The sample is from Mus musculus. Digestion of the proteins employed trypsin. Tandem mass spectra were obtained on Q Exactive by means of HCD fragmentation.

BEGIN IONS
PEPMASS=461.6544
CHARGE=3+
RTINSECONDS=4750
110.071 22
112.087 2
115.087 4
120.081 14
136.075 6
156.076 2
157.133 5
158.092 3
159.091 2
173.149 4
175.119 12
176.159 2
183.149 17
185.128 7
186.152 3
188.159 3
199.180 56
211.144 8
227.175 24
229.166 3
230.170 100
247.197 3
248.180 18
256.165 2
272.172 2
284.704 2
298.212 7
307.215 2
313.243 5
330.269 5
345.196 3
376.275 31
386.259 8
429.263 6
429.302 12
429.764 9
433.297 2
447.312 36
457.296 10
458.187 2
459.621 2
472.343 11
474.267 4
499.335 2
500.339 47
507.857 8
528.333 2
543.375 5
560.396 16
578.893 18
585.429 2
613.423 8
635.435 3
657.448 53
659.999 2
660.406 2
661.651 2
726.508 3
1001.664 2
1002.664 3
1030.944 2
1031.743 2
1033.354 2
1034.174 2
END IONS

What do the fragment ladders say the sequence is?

The precursor appears at m/z 461.6544 with charge 3+; its neutral mass is 1381.941 Da.

Series: y; read from: C-terminus; start: water plus a proton (19.018):
y1 376.275: +357.257 = K(+229.16)
y2 447.312: +71.037 = A
y3 560.396: +113.084 = L/I
y4 657.448: +97.052 = P
MH+ exceeds the last y ion by 725.50, corresponding to a stretch that the mass alone does not identify

b ions: N-terminus first, starting mass one proton (1.007):
b2 227.175: +226.168 = a mass that would fit L/I + L/I
b3 298.212: +71.037 = A
b5 726.508: +428.296 = a gap that may be A + K(+229.16) (this step gives no order)

Together the steps give [gap 226.168]A[gap 428.296]PLAK[+229.1629], with each open stretch written as its mass. L is written for L/I.

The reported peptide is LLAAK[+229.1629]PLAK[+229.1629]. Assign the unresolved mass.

The gap of 226.168 is LL, calculated 226.168.
The gap of 428.296 is AK[+229.1629], calculated 428.295.
Peptide mass: 1381.943 Da (calculated).

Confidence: 99%
Labelled peaks: 199.180 = a2; 227.175 = b2; 230.170 = whole tag; 256.165 = LAA internal; 298.212 = b3; 376.275 = y1; 429.302 = y2-H2O; 447.312 = y2; 500.339 = AAK[+229.1629] internal; 507.857 = y5++; 543.375 = y6++; 560.396 = y3; 578.893 = y7++; 613.423 = LAAK[+229.1629] internal; 635.435 = y8++; 657.448 = y4; 726.508 = b5